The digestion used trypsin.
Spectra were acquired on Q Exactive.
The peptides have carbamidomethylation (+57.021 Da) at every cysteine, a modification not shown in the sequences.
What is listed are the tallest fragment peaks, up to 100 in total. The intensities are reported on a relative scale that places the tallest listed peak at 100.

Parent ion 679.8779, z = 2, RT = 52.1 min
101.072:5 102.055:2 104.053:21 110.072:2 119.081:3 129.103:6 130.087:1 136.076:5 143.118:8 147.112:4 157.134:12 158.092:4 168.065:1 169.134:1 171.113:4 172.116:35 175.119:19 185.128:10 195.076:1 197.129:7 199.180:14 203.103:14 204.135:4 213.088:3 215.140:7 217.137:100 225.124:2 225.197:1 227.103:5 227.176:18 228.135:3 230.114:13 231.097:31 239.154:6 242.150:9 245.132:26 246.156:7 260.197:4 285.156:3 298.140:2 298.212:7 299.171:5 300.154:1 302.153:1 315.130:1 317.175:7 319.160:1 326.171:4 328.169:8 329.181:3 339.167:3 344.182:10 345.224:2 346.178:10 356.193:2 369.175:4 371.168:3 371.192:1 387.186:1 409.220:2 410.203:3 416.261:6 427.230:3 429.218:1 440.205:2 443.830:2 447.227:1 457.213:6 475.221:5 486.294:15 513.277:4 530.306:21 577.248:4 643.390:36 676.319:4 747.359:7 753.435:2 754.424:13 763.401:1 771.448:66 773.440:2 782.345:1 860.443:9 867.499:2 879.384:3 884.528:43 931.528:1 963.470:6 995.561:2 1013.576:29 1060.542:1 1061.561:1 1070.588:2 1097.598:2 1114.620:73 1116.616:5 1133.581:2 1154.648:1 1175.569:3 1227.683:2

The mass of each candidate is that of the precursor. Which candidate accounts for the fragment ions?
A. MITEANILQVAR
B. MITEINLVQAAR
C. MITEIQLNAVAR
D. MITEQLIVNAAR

The answer is C, MITEIQLNAVAR. How many b and y ions match? 10 for A, 10 for B, 13 for C and 11 for D.

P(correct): 99%
Fragment matches:
- y1 +R, 175.119
- y2 +A, 246.156
- y3 +V, 345.224
- y4 +A, 416.261
- y5 +N, 530.306
- y6 +L, 643.390
- y7 +Q, 771.448
- y8 +I, 884.528
- y9 +E, 1013.576
- y10 +T, 1114.620
- b2 +MI, 245.132
- b3 +T, 346.178
- b4 +E, 475.221
- y1-NH3, 158.092
- y5-NH3, 513.277
- y7-NH3, 754.424
- y8-NH3, 867.499
- y9-H2O, 995.561
- y10-NH3, 1097.598
- b3-H2O, 328.169
- b4-H2O, 457.213
- a2, 217.137
- a4, 447.227
- int(AV-CO), 143.118
- int(AV), 171.113
- int(IT-H2O), 197.129
- int(TE-CO), 203.103
- int(TE-H2O), 213.088
- int(IT), 215.140
- int(LN), 228.135
- int(TE), 231.097
- int(IQ), 242.150
- int(NAV), 285.156
- int(LNA), 299.171
- int(ITE-H2O), 326.171
- int(ITE), 344.182
- int(QLN), 356.193
- int(EIQ), 371.192
- int(QLNA), 427.230
- imm. Q, 101.072
- imm. E, 102.055
- imm. M, 104.053
Probable second peptide in the scan: LLAVAENYPELK [z=2] - y1 147.112, b2 227.176, y2 260.197, b3 298.212, y4 486.294, y6 763.401, y10 1133.581